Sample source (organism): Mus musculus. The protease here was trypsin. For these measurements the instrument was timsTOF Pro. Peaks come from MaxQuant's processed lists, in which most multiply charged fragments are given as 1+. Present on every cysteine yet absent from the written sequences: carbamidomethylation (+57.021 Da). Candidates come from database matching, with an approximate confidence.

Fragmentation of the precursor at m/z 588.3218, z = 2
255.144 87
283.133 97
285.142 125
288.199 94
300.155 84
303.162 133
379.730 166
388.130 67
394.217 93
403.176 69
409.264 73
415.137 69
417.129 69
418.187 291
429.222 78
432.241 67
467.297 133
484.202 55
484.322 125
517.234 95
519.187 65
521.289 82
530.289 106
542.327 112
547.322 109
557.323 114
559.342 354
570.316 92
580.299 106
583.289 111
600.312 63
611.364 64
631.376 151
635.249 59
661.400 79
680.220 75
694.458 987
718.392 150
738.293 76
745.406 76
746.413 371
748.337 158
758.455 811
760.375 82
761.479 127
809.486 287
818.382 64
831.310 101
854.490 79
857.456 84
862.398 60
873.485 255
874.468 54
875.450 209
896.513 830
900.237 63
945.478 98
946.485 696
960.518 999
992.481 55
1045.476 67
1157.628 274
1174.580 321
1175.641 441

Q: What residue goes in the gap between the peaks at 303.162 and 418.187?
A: The spacing comes out at 115.025. That corresponds to aspartate (D), residue mass 115.027.

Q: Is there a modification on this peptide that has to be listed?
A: Yes. To be listed: oxidation on M7.

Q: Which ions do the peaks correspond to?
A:
288.199: y2 +LR
661.400: y5 +IM[+15.9949]L
758.455: y6 +P
379.730: y6^2
873.485: y7 +D
960.518: y8 +S
303.162: b3 +SKS
418.187: b4 +D
484.322: y4-CH4SO
694.458: y6-CH4SO
809.486: y7-CH4SO
896.513: y8-CH4SO
1175.641: precursor

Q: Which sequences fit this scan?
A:
- SKSDPIM[+15.9949]LLR (confidence 98%)